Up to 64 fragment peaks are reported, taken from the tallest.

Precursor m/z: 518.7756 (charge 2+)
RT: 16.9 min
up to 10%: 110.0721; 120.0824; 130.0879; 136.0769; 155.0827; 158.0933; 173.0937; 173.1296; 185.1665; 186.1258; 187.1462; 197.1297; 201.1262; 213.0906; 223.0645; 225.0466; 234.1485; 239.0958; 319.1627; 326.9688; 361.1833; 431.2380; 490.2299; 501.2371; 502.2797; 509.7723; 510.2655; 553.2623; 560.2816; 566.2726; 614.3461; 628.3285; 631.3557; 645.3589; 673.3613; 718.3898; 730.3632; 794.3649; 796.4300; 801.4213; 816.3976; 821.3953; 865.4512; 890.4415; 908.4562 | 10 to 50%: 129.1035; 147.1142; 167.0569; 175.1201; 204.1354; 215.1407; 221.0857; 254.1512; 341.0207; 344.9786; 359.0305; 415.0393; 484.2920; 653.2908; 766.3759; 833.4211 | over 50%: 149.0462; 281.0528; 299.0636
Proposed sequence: RVIDFSDGK, probability 80%
Peak annotations: 147.1142 (y1) | 204.1354 (y2) | 319.1627 (y3) | 553.2623 (y5) | 484.2920 (b4) | 631.3557 (b5) | 718.3898 (b6) | 833.4211 (b7) | 890.4415 (b8) | 129.1035 (y1-H2O) | 130.0879 (y1-NH3) | 186.1258 (y2-H2O) | 816.3976 (b7-NH3) | 509.7723 (precursor-H2O²⁺) | 510.2655 (precursor-NH3²⁺) | 120.0824 (imm. F)

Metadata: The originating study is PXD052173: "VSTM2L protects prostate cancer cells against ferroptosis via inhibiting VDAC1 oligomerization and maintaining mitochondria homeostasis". The biological source of the sample is Homo sapiens. Conditions of this sample: strain: LNCaP; material: cells; health: prostate cancer; genotype: overexpression of 3xFlag-VSTM2L; treatment: anti-Flag pull-down of VSTM2L; extract: anti-Flag immunoprecipitate, gel bands. Enzyme used for proteolysis: trypsin. Acquisition details: instrument Q Exactive HF, fragmentation HCD.